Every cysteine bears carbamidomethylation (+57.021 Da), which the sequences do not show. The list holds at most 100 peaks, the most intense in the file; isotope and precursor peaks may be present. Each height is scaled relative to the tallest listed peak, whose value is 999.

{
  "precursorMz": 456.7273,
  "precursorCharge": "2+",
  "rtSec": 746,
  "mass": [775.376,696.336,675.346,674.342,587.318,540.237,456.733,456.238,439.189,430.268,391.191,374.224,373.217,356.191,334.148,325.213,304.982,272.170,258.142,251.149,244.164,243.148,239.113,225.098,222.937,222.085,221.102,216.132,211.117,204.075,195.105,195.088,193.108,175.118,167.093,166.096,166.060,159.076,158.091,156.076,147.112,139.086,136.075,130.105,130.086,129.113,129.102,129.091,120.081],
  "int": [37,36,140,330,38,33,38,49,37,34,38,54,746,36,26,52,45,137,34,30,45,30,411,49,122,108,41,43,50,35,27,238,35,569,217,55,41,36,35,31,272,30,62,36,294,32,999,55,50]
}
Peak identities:
373.217 → y3
175.118 → y1
239.113 → b2
674.342 → y6
675.346 → y6 13C
374.224 → y3 13C
211.117 → a2
225.098 → internal-HS
221.102 → b2-H2O
587.318 → y5
439.189 → internal-HSVD
356.191 → y3-NH3
158.091 → y1-NH3
540.237 → b5
129.113 → Imm-R
Possible peptides:
  THSVDPTR: 95%
Molecular formula: C37H61N13O14
Calculated monoisotopic mass: 911.4461 Da
Error: -6.6 ppm
Matched intensity: 43%
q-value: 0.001
Source protein: Palmitoyltransferase ZDHHC17 (Zdhhc17, Q80TN5)

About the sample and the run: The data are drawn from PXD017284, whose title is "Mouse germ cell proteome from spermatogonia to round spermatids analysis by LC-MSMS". organism=Mus musculus. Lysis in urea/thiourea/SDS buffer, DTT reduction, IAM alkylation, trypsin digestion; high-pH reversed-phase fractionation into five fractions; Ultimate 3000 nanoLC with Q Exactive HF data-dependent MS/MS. Recorded for this sample: material: male germ cells; fraction: fraction 1. Protein cleavage by trypsin. The measurements used Q Exactive HF as the mass spectrometer and HCD for fragmentation.